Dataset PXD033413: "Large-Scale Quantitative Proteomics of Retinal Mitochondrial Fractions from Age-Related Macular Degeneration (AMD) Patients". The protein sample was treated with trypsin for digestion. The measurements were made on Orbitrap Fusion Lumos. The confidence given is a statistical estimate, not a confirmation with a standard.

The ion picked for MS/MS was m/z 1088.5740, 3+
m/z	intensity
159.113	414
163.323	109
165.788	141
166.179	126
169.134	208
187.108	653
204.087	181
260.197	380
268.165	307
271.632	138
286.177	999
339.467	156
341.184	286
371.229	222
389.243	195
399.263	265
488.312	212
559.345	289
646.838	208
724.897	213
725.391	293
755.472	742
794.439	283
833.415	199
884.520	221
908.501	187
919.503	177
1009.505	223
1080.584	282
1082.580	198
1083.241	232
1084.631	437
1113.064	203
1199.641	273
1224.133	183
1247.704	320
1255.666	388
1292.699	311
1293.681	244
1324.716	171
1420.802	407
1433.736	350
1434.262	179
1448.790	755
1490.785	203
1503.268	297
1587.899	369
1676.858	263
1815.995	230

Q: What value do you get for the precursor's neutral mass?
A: That works out to 3262.700 Da: (m/z − 1.00728) × 3.

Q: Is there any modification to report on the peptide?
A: Nope.

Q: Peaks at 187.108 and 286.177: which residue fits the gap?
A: Spacing 99.069 -> valine (V), residue mass 99.068.

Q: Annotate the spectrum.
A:
y2	260.197
y3	389.243
y4	488.312
y5	559.345
y7	755.472
y8	884.520
y10	1084.631
y11	1247.704
y13	1490.785
y14	1587.899
y14 2+	794.439
y16	1815.995
y16 2+	908.501
y23 2+	1255.666
b2	187.108
b3	286.177
b4	399.263
b10	1080.584
b12	1292.699
b12 2+	646.838
b14	1448.790
b14 2+	724.897
b16	1676.858
y3-H2O	371.229
b3-H2O	268.165
a2	159.113
precursor-H2O 3+	1082.580
internal PDK	341.184

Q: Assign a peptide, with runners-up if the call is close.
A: SVVLMSHLGRPDGVPMPDKYSLEPVAVELK
P(correct): 99%

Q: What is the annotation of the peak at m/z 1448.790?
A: For m/z 1448.790, the assignment is b14: the first 14 residues (SVVLMSHLGRPDGV), charge 1+.

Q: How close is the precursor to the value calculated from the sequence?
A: The m/z calculates to 1088.5771, so the error is -2.8 ppm.